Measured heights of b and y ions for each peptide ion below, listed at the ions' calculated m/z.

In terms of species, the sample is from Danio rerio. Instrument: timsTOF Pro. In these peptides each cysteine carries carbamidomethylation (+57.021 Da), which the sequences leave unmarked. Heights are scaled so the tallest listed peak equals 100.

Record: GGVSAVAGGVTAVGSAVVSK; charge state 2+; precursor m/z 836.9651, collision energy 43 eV
(214.119, 7) [b3] (234.145, 17) [y2] (301.151, 40) [b4] (333.213, 46) [y3] (372.188, 82) [b5] (432.282, 55) [y4] (471.256, 100) [b6] (503.319, 33) [y5] (542.293, 66) [b7] (590.351, 17) [y6]
(599.315, 49) [b8] (647.372, 31) [y7] (656.336, 16) [b9] (746.441, 21) [y8] (755.405, 24) [b10] (817.478, 50) [y9] (856.452, 49) [b11] (918.525, 29) [y10] (927.489, 31) [b12] (1017.594, 13) [y11]
(1026.558, 16) [b13] (1074.615, 14) [y12] (1083.579, 15) [b14] (1131.637, 25) [y13] (1202.674, 25) [y14] (1301.742, 7) [y15] (1372.779, 22) [y16]

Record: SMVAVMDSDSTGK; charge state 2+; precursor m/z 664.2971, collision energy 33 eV
(219.080, 59) [b2] (305.182, 40) [y3] (318.148, 100) [b3] (389.185, 31) [b4] (392.214, 63) [y4] (488.254, 22) [b5] (507.241, 61) [y5] (594.273, 30) [y6] (619.294, 65) [b6] (709.300, 46) [y7]
(734.321, 27) [b7] (821.353, 11) [b8] (840.340, 72) [y8] (939.409, 65) [y9] (1010.446, 30) [y10] (1109.514, 33) [y11]

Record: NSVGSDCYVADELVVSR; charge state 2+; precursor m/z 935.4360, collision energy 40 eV
(262.151, 28) [y2] (301.151, 39) [b3] (358.172, 28) [b4] (361.219, 100) [y3] (445.204, 34) [b5] (460.288, 30) [y4] (560.231, 28) [b6] (573.372, 36) [y5] (702.414, 8) [y6] (720.262, 35) [b7]
(817.441, 23) [y7] (883.325, 6) [b8] (888.479, 37) [y8] (982.393, 17) [b9] (987.547, 21) [y9] (1053.431, 17) [b10] (1150.610, 32) [y10] (1168.458, 12) [b11] (1297.500, 17) [b12] (1310.641, 35) [y11]
(1410.584, 19) [b13] (1509.653, 14) [b14] (1512.700, 18) [y13]